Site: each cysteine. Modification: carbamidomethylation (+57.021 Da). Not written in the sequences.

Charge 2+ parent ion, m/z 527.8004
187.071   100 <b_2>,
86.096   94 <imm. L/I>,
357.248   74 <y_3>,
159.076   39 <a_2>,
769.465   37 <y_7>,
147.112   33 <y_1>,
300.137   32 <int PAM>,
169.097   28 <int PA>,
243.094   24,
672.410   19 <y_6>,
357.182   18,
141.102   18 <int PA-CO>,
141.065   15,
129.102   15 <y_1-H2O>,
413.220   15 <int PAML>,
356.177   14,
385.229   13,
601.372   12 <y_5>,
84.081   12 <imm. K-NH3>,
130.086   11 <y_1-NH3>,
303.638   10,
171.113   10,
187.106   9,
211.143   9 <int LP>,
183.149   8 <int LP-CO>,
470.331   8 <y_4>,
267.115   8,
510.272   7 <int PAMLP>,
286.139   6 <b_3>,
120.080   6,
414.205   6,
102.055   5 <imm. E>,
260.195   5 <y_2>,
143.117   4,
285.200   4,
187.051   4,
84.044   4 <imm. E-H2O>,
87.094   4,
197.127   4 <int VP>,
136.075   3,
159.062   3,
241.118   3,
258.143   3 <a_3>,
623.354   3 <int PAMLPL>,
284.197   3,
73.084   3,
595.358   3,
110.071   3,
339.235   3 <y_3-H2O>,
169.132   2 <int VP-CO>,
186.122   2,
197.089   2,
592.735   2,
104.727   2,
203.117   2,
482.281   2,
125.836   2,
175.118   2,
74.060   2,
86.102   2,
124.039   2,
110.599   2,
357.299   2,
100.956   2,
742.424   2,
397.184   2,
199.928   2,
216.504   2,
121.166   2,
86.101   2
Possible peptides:
1. GEVPAMLPLK (99%)
PTMs: none
Calculated mass: 1053.5893 Da
Mass error: -2.8 ppm
Protein's organism: Homo sapiens
Measured neutral mass: 1053.586 Da
Residues the ladder does not order: G1-E2

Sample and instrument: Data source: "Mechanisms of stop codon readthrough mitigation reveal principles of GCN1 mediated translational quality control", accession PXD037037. Species in the dataset: Caenorhabditis elegans and Homo sapiens. Digested with trypsin. Note that the data were acquired on Q Exactive HF with HCD fragmentation.